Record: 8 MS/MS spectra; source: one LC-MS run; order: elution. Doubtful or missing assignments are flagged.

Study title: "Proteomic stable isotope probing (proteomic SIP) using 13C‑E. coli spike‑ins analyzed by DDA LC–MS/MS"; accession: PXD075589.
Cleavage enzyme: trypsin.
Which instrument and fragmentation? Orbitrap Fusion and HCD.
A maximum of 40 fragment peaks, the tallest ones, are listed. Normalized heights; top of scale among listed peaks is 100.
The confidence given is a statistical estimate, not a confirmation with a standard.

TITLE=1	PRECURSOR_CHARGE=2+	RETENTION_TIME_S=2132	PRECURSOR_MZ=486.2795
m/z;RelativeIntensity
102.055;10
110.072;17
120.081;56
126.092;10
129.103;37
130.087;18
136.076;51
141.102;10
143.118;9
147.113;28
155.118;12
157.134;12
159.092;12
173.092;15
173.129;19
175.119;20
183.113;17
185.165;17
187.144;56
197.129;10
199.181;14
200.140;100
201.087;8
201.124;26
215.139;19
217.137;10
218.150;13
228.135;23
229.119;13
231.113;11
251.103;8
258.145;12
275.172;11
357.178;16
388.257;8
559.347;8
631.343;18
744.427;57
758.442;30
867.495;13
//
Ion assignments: 102.055 imm. E; 129.103 y1-H2O; 130.087 y1-NH3; 147.113 y1; 200.140 a2; 228.135 b2; 258.145 y2-NH3; 275.172 y2; 357.178 int LNE; 388.257 y3; 631.343 y5; 744.427 y6
Matches: {"NILNELQK": 0.90}
Mass error: -0.3 ppm; Bond coverage: 5 of 7

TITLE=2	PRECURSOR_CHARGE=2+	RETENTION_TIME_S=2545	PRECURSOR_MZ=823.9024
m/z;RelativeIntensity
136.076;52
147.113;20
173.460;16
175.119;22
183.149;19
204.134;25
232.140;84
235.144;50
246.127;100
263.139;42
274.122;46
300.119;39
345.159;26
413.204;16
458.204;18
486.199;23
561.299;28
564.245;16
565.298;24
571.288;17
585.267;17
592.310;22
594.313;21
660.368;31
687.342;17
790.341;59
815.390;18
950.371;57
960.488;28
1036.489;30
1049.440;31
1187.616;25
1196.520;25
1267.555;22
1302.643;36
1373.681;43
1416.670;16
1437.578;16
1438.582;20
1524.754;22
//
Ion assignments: nothing assigned
Matches: no reliable match

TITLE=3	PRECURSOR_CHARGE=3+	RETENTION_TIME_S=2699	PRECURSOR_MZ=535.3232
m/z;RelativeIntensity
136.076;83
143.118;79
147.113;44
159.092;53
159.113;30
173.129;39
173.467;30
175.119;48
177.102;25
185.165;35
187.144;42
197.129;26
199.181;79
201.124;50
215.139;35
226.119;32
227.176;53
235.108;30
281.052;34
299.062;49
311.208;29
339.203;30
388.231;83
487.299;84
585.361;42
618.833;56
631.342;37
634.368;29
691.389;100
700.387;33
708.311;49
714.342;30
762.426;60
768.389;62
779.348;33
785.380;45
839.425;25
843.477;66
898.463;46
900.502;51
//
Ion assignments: nothing assigned
Matches: none found

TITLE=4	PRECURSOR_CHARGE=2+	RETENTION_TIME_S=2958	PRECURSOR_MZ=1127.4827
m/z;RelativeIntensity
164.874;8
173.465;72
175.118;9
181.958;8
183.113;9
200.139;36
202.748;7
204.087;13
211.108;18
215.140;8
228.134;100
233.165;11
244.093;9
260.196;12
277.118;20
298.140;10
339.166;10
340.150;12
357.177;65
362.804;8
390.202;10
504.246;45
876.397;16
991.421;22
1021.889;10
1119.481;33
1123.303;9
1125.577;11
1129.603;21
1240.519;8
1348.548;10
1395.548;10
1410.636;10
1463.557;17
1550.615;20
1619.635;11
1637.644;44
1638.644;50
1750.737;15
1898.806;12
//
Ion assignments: 200.139 a2; 211.108 b2-NH3; 228.134 b2; 244.093 int QD; 260.196 y2; 277.118 int EF; 339.166 b3-H2O; 340.150 b3-NH3; 357.177 b3; 390.202 int LEF; 504.246 b4; 876.397 y7; 991.421 y8; 1119.481 y10; 1348.548 y12; 1550.615 y14; 1619.635 y15-H2O; 1637.644 y15; 1638.644 y15 isotope
Matches: {"NLEFISSDNDGADEQDDELK": 0.99}
Mass error: -2.1 ppm; Bond coverage: 10 of 19

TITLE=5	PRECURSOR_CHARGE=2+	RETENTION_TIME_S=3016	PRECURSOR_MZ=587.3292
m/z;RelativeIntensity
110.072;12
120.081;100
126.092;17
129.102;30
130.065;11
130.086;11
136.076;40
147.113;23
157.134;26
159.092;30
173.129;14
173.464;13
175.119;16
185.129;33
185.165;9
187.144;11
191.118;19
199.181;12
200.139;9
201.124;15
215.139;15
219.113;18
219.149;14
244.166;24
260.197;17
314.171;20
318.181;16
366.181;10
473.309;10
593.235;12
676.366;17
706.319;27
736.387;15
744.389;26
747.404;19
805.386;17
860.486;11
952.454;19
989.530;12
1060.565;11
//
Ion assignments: 120.081 imm. F; 129.102 y1-H2O; 130.086 y1-NH3; 147.113 y1; 157.134 a2; 185.129 b2; 244.166 y2; 314.171 b3; 676.366 y6; 747.404 y7; 860.486 y8; 989.530 y9; 1060.565 y10
Matches: {"IAELAGFEVPK": 0.99}
Mass error: -0.2 ppm; Bond coverage: 7 of 10

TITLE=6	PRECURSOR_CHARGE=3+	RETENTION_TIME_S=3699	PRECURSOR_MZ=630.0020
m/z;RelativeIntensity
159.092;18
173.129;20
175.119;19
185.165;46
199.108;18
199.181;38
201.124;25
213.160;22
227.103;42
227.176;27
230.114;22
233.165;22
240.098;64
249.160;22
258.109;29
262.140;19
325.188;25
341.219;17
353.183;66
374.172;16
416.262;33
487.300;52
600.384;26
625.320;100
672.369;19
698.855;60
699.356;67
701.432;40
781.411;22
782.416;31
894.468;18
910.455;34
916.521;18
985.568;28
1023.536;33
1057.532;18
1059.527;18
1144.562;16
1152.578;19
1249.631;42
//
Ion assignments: nothing assigned
Matches: no confident match

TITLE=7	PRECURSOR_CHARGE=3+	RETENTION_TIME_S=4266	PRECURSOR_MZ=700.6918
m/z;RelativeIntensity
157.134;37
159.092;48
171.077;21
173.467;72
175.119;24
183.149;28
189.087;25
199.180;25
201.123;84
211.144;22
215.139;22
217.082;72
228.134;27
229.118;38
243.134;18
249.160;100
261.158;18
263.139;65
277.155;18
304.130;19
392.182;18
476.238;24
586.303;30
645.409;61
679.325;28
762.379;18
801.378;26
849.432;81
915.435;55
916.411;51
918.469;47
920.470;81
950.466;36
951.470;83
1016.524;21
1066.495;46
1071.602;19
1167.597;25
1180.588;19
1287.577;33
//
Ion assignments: nothing assigned
Matches: no peptide assigned

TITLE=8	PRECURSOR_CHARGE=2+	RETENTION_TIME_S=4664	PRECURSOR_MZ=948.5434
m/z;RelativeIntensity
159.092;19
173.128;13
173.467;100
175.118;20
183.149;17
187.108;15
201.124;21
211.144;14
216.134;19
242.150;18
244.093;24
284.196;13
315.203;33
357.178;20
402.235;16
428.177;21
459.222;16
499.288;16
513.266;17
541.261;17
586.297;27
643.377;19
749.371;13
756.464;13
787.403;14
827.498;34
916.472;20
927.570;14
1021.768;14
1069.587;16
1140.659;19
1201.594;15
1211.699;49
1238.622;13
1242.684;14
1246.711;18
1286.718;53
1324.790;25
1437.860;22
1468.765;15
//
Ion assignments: 201.124 y2-NH3; 216.134 b2; 284.196 int VAL; 315.203 y3; 357.178 int NEL; 402.235 y4; 459.222 b4; 513.266 y5-NH3; 643.377 y6; 756.464 y7; 827.498 y8; 1069.587 b10; 1140.659 y11; 1211.699 y12; 1324.790 y13; 1437.860 y14
Matches: {"SKNELIADVVALLQSPAK": 0.99}
Mass error: -0.3 ppm; Bond coverage: 10 of 17